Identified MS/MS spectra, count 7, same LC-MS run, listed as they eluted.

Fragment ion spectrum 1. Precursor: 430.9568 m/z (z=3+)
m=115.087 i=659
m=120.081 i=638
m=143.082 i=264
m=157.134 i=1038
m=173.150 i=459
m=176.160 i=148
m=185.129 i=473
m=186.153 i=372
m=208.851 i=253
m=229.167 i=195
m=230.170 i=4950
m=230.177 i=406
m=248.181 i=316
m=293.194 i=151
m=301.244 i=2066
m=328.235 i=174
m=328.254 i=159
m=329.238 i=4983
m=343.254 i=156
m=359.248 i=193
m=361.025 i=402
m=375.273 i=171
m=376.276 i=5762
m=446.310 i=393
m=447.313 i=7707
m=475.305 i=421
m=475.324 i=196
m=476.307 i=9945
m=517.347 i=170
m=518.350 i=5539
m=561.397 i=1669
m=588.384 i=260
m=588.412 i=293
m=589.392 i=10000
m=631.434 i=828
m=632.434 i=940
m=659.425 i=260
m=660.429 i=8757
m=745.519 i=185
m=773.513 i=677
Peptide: (+229.16)-VFLALAAK(+229.16) [99%]
Modifications: a TMT 6/10/11-plex tag on the N-terminus and a TMT 6/10/11-plex tag on K8
Chemical formula: C57[13C]8H109N11[15N]2O13
Calculated monoisotopic mass: 1289.8477 Da
Measured neutral mass: 1289.849 Da
Fragment annotation:
m=115.087 i=659 [internal AA-CO]
m=120.081 i=638 [Imm-F]
m=143.082 i=264 [internal AA]
m=157.134 i=1038 [internal LA-CO]
m=173.150 i=459 [?]
m=176.160 i=148 [?]
m=185.129 i=473 [internal LA]
m=186.153 i=372 [?]
m=208.851 i=253 [?]
m=229.167 i=195 [?]
m=230.170 i=4950 [cleaved tag]
m=230.177 i=406 [?]
m=248.181 i=316 [?]
m=293.194 i=151 [?]
m=301.244 i=2066 [a1+]
m=328.235 i=174 [?]
m=328.254 i=159 [?]
m=329.238 i=4983 [b1+]
m=343.254 i=156 [?]
m=359.248 i=193 [y1-NH3+]
m=361.025 i=402 [?]
m=375.273 i=171 [?]
m=376.276 i=5762 [y1+]
m=446.310 i=393 [?]
m=447.313 i=7707 [y2+]
m=475.305 i=421 [?]
m=475.324 i=196 [?]
m=476.307 i=9945 [b2+]
m=517.347 i=170 [?]
m=518.350 i=5539 [y3+]
m=561.397 i=1669 [a3+]
m=588.384 i=260 [?]
m=588.412 i=293 [?]
m=589.392 i=10000 [b3+]
m=631.434 i=828 [y4+]
m=632.434 i=940 [a4+]
m=659.425 i=260 [?]
m=660.429 i=8757 [b4+]
m=745.519 i=185 [a5+]
m=773.513 i=677 [b5+]

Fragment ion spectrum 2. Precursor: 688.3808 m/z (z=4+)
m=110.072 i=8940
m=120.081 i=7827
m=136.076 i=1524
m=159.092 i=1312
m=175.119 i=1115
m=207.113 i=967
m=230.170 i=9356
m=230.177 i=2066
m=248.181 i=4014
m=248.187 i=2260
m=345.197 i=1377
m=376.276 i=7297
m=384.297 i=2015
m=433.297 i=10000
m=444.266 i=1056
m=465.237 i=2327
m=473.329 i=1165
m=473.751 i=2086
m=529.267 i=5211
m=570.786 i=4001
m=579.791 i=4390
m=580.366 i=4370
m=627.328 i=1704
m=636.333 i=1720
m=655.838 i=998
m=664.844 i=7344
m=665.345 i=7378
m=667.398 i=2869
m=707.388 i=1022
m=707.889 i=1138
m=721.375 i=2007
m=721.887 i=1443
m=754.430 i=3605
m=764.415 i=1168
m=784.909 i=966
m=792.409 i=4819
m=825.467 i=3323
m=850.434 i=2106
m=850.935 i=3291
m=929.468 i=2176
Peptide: (+229.16)-DVYGGAHQTLGLSGNLIASSFGK(+229.16) [99%]
Modifications: a TMT 6/10/11-plex tag on the N-terminus and a TMT 6/10/11-plex tag on K23
Chemical formula: C117[13C]8H198N30[15N]2O37
Calculated monoisotopic mass: 2749.4805 Da
Measured neutral mass: 2749.494 Da
Fragment annotation:
m=110.072 i=8940 [Imm-H]
m=120.081 i=7827 [Imm-F]
m=136.076 i=1524 [Imm-Y]
m=159.092 i=1312 [?]
m=175.119 i=1115 [?]
m=207.113 i=967 [?]
m=230.170 i=9356 [cleaved tag]
m=230.177 i=2066 [?]
m=248.181 i=4014 [?]
m=248.187 i=2260 [?]
m=345.197 i=1377 [b1+]
m=376.276 i=7297 [y1+]
m=384.297 i=2015 [?]
m=433.297 i=10000 [y2+]
m=444.266 i=1056 [b2+]
m=465.237 i=2327 [b7++]
m=473.329 i=1165 [?]
m=473.751 i=2086 [?]
m=529.267 i=5211 [b8++]
m=570.786 i=4001 [b9-H2O++]
m=579.791 i=4390 [b9++]
m=580.366 i=4370 [y3+]
m=627.328 i=1704 [b10-H2O++]
m=636.333 i=1720 [b10++]
m=655.838 i=998 [b11-H2O++]
m=664.844 i=7344 [b11++]
m=665.345 i=7378 [b11++ isotope]
m=667.398 i=2869 [y4+]
m=707.388 i=1022 [?]
m=707.889 i=1138 [?]
m=721.375 i=2007 [b5+]
m=721.887 i=1443 [?]
m=754.430 i=3605 [y5+]
m=764.415 i=1168 [a6+]
m=784.909 i=966 [?]
m=792.409 i=4819 [b6+]
m=825.467 i=3323 [y6+]
m=850.434 i=2106 [b15++]
m=850.935 i=3291 [b15++ isotope]
m=929.468 i=2176 [b7+]

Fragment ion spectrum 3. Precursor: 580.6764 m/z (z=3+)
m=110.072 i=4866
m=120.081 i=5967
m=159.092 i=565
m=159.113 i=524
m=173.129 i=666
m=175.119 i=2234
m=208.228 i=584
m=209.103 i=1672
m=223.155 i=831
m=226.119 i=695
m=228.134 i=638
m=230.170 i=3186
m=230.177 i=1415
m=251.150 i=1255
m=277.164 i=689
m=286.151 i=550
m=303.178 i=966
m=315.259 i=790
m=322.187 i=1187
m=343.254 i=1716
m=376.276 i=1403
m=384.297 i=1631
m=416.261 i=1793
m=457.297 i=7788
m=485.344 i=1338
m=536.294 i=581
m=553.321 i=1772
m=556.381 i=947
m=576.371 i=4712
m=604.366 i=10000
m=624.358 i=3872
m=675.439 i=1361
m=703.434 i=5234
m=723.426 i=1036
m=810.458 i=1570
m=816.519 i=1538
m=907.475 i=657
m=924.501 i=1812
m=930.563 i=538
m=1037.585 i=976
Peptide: (+229.16)-INFVLNSVAHLQR [99%]
Modifications: a TMT 6/10/11-plex tag on the N-terminus
Chemical formula: C76[13C]4H131N22[15N]O20
Calculated monoisotopic mass: 1739.0045 Da
Measured neutral mass: 1739.007 Da
Fragment annotation:
m=110.072 i=4866 [Imm-H]
m=120.081 i=5967 [Imm-F]
m=159.092 i=565 [?]
m=159.113 i=524 [?]
m=173.129 i=666 [?]
m=175.119 i=2234 [y1+]
m=208.228 i=584 [?]
m=209.103 i=1672 [internal AH]
m=223.155 i=831 [internal HL-CO]
m=226.119 i=695 [?]
m=228.134 i=638 [internal LN]
m=230.170 i=3186 [cleaved tag]
m=230.177 i=1415 [?]
m=251.150 i=1255 [internal HL]
m=277.164 i=689 [y4++]
m=286.151 i=550 [y2-NH3+]
m=303.178 i=966 [y2+]
m=315.259 i=790 [a1+]
m=322.187 i=1187 [internal AHL]
m=343.254 i=1716 [b1+]
m=376.276 i=1403 [?]
m=384.297 i=1631 [?]
m=416.261 i=1793 [y3+]
m=457.297 i=7788 [b2+]
m=485.344 i=1338 [?]
m=536.294 i=581 [y4-NH3+]
m=553.321 i=1772 [y4+]
m=556.381 i=947 [?]
m=576.371 i=4712 [a3+]
m=604.366 i=10000 [b3+]
m=624.358 i=3872 [y5+]
m=675.439 i=1361 [a4+]
m=703.434 i=5234 [b4+]
m=723.426 i=1036 [y6+]
m=810.458 i=1570 [y7+]
m=816.519 i=1538 [b5+]
m=907.475 i=657 [y8-NH3+]
m=924.501 i=1812 [y8+]
m=930.563 i=538 [b6+]
m=1037.585 i=976 [y9+]

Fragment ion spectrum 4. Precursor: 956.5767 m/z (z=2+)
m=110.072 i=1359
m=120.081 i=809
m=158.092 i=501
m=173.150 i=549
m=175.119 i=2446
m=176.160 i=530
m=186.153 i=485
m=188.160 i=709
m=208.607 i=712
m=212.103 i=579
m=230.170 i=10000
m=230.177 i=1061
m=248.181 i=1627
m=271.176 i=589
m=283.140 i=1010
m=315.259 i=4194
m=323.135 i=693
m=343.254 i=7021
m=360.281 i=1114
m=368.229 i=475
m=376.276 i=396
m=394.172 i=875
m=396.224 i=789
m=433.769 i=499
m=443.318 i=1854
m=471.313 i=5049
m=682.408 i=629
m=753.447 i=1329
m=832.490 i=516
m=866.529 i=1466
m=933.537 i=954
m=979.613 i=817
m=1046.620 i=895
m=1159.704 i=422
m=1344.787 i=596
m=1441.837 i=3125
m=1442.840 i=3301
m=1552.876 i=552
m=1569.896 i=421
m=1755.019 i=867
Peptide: (+229.16)-LQPGGALLTGTSSVLLR [99%]
Modifications: a TMT 6/10/11-plex tag on the N-terminus
Chemical formula: C82[13C]4H151N22[15N]O25
Calculated monoisotopic mass: 1911.1356 Da
Measured neutral mass: 1911.139 Da
Fragment annotation:
m=110.072 i=1359 [?]
m=120.081 i=809 [?]
m=158.092 i=501 [y1-NH3+]
m=173.150 i=549 [?]
m=175.119 i=2446 [y1+]
m=176.160 i=530 [?]
m=186.153 i=485 [?]
m=188.160 i=709 [?]
m=208.607 i=712 [?]
m=212.103 i=579 [internal PGG]
m=230.170 i=10000 [cleaved tag]
m=230.177 i=1061 [?]
m=248.181 i=1627 [?]
m=271.176 i=589 [y2-NH3+]
m=283.140 i=1010 [internal QPG]
m=315.259 i=4194 [a1+]
m=323.135 i=693 [?]
m=343.254 i=7021 [b1+]
m=360.281 i=1114 [?]
m=368.229 i=475 [?]
m=376.276 i=396 [?]
m=394.172 i=875 [?]
m=396.224 i=789 [internal PGGAL]
m=433.769 i=499 [?]
m=443.318 i=1854 [a2+]
m=471.313 i=5049 [b2+]
m=682.408 i=629 [b5+]
m=753.447 i=1329 [b6+]
m=832.490 i=516 [y8+]
m=866.529 i=1466 [b7+]
m=933.537 i=954 [y9+]
m=979.613 i=817 [b8+]
m=1046.620 i=895 [y10+]
m=1159.704 i=422 [y11+]
m=1344.787 i=596 [y14+]
m=1441.837 i=3125 [y15+]
m=1442.840 i=3301 [y15+ isotope]
m=1552.876 i=552 [y16-NH3+]
m=1569.896 i=421 [y16+]
m=1755.019 i=867 [?]

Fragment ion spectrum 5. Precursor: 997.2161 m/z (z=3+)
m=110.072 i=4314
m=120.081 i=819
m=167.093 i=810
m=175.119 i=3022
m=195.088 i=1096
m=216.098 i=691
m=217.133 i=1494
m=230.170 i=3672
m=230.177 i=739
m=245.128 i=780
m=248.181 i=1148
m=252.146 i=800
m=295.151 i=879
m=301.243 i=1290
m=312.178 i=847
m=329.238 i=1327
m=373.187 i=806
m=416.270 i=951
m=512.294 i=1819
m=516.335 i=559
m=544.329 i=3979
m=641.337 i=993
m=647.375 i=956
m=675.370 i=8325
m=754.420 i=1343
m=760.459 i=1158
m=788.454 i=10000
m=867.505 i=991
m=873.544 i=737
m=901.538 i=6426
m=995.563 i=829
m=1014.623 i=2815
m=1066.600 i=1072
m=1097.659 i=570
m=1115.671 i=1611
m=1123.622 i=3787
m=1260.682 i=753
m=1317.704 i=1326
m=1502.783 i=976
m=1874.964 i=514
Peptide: (+229.16)-VSQMLILTPFQGQGHGAQLLETVHR [99%]
Modifications: a TMT 6/10/11-plex tag on the N-terminus
Chemical formula: C130[13C]4H218N37[15N]O37S
Calculated monoisotopic mass: 2988.6170 Da
Measured neutral mass: 2988.626 Da
Fragment annotation:
m=110.072 i=4314 [Imm-H]
m=120.081 i=819 [Imm-F]
m=167.093 i=810 [internal GH-CO]
m=175.119 i=3022 [y1+]
m=195.088 i=1096 [internal GH]
m=216.098 i=691 [internal SQ]
m=217.133 i=1494 [internal PF-CO]
m=230.170 i=3672 [cleaved tag]
m=230.177 i=739 [?]
m=245.128 i=780 [internal PF]
m=248.181 i=1148 [?]
m=252.146 i=800 [?]
m=295.151 i=879 [y2-NH3+]
m=301.243 i=1290 [a1+]
m=312.178 i=847 [y2+]
m=329.238 i=1327 [b1+]
m=373.187 i=806 [internal QML]
m=416.270 i=951 [b2+]
m=512.294 i=1819 [y4+]
m=516.335 i=559 [a3+]
m=544.329 i=3979 [b3+]
m=641.337 i=993 [y5+]
m=647.375 i=956 [a4+]
m=675.370 i=8325 [b4+]
m=754.420 i=1343 [y6+]
m=760.459 i=1158 [a5+]
m=788.454 i=10000 [b5+]
m=867.505 i=991 [y7+]
m=873.544 i=737 [a6+]
m=901.538 i=6426 [b6+]
m=995.563 i=829 [y8+]
m=1014.623 i=2815 [b7+]
m=1066.600 i=1072 [y9+]
m=1097.659 i=570 [b8-H2O+]
m=1115.671 i=1611 [b8+]
m=1123.622 i=3787 [y10+]
m=1260.682 i=753 [y11+]
m=1317.704 i=1326 [y12+]
m=1502.783 i=976 [y14+]
m=1874.964 i=514 [y17+]

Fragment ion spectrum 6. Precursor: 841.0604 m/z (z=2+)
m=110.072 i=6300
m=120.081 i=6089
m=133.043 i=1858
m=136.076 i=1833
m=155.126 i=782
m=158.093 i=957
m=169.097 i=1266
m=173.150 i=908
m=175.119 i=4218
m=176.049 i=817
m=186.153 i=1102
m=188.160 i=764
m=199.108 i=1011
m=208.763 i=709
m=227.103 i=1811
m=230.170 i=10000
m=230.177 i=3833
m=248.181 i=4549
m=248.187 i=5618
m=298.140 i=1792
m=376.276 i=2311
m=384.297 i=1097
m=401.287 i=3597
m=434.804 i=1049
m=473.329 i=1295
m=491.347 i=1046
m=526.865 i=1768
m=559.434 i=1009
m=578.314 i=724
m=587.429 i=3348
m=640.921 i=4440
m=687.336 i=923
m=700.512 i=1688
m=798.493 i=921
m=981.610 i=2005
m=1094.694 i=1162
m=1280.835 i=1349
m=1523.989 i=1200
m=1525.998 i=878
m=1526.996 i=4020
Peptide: (+229.16)-K(+229.16)LPAIALDLLR [99%]
Modifications: a TMT 6/10/11-plex tag on the N-terminus and a TMT 6/10/11-plex tag on K1
Chemical formula: C73[13C]8H143N17[15N]2O18
Calculated monoisotopic mass: 1680.1068 Da
Measured neutral mass: 1680.106 Da
Fragment annotation:
m=110.072 i=6300 [?]
m=120.081 i=6089 [?]
m=133.043 i=1858 [?]
m=136.076 i=1833 [?]
m=155.126 i=782 [?]
m=158.093 i=957 [y1-NH3+]
m=169.097 i=1266 [?]
m=173.150 i=908 [?]
m=175.119 i=4218 [y1+]
m=176.049 i=817 [?]
m=186.153 i=1102 [?]
m=188.160 i=764 [?]
m=199.108 i=1011 [?]
m=208.763 i=709 [?]
m=227.103 i=1811 [?]
m=230.170 i=10000 [cleaved tag]
m=230.177 i=3833 [?]
m=248.181 i=4549 [?]
m=248.187 i=5618 [?]
m=298.140 i=1792 [?]
m=376.276 i=2311 [?]
m=384.297 i=1097 [?]
m=401.287 i=3597 [y3+]
m=434.804 i=1049 [?]
m=473.329 i=1295 [?]
m=491.347 i=1046 [b5++]
m=526.865 i=1768 [b6++]
m=559.434 i=1009 [a1+]
m=578.314 i=724 [?]
m=587.429 i=3348 [b1+]
m=640.921 i=4440 [b8++]
m=687.336 i=923 [?]
m=700.512 i=1688 [b2+]
m=798.493 i=921 [?]
m=981.610 i=2005 [y9+]
m=1094.694 i=1162 [y10+]
m=1280.835 i=1349 [b8+]
m=1523.989 i=1200 [?]
m=1525.998 i=878 [?]
m=1526.996 i=4020 [?]

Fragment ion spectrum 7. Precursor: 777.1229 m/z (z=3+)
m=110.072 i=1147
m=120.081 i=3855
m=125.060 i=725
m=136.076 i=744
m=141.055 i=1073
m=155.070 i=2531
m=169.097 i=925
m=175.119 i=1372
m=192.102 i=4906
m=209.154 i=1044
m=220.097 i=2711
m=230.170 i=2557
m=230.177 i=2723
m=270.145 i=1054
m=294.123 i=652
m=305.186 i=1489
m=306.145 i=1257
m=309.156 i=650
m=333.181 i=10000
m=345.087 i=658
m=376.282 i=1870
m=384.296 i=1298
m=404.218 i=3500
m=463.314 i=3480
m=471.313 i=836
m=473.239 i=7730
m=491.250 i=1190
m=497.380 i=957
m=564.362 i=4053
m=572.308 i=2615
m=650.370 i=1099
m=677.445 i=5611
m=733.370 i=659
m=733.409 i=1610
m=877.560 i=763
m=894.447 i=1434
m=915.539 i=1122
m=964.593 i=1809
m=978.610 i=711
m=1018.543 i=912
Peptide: (+229.16)-AAVFDLDGVLALPAVFGVLGR [90%]
Modifications: a TMT 6/10/11-plex tag on the N-terminus
Chemical formula: C107[13C]4H178N25[15N]O28
Calculated monoisotopic mass: 2328.3408 Da
Measured neutral mass: 2328.347 Da
Fragment annotation:
m=110.072 i=1147 [?]
m=120.081 i=3855 [Imm-F]
m=125.060 i=725 [?]
m=136.076 i=744 [?]
m=141.055 i=1073 [?]
m=155.070 i=2531 [?]
m=169.097 i=925 [?]
m=175.119 i=1372 [y1+]
m=192.102 i=4906 [?]
m=209.154 i=1044 [?]
m=220.097 i=2711 [?]
m=230.170 i=2557 [cleaved tag]
m=230.177 i=2723 [?]
m=270.145 i=1054 [?]
m=294.123 i=652 [?]
m=305.186 i=1489 [?]
m=306.145 i=1257 [?]
m=309.156 i=650 [?]
m=333.181 i=10000 [?]
m=345.087 i=658 [?]
m=376.282 i=1870 [?]
m=384.296 i=1298 [?]
m=404.218 i=3500 [?]
m=463.314 i=3480 [?]
m=471.313 i=836 [b3+]
m=473.239 i=7730 [?]
m=491.250 i=1190 [?]
m=497.380 i=957 [?]
m=564.362 i=4053 [?]
m=572.308 i=2615 [?]
m=650.370 i=1099 [?]
m=677.445 i=5611 [?]
m=733.370 i=659 [?]
m=733.409 i=1610 [b5+]
m=877.560 i=763 [?]
m=894.447 i=1434 [?]
m=915.539 i=1122 [y9+]
m=964.593 i=1809 [?]
m=978.610 i=711 [?]
m=1018.543 i=912 [b8+]

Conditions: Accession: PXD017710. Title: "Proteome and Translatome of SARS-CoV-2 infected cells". The material is from Homo sapiens. Peptides were generated by digestion with trypsin. Precursors were fragmented using HCD; instrument: Q Exactive HF.